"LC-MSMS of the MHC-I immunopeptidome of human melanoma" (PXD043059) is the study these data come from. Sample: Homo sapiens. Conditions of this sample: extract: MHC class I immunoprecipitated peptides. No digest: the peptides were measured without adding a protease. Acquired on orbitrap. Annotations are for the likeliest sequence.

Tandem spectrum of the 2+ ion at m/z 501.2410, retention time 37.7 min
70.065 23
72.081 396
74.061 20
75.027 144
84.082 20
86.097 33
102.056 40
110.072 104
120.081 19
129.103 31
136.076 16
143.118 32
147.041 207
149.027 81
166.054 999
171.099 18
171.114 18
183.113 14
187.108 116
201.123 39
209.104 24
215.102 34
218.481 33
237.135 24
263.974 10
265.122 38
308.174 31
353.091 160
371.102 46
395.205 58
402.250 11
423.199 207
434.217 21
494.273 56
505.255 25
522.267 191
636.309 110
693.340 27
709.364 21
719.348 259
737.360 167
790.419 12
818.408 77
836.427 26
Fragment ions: 166.054: y1 +M(+15.99); 265.122: y2 +V; 215.102: b2 +DV; 423.199: b4 +AH; 522.267: b5 +V; 636.309: b6 +N; 737.360: b7 +T; 836.427: b8 +V; 102.056: y1-CH4SO; 201.123: y2-CH4SO; 719.348: b7-H2O; 187.108: a2; 395.205: a4; 494.273: a5; 709.364: a7; 143.118: internal VA-CO; 171.114: internal VA; 209.104: internal AH; 237.135: internal HV; 308.174: internal VAH; 72.081: imm. V; 74.061: imm. T; 110.072: imm. H
Assignment: DVAHVNTVM(+15.99) (99%)
Mods: oxidation on M9; Formula: C41H68N12O15S; Precursor error: +2.7 ppm; Explained intensity: 74%; Bond coverage: 6 of 8; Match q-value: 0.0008; Protein's organism: Homo sapiens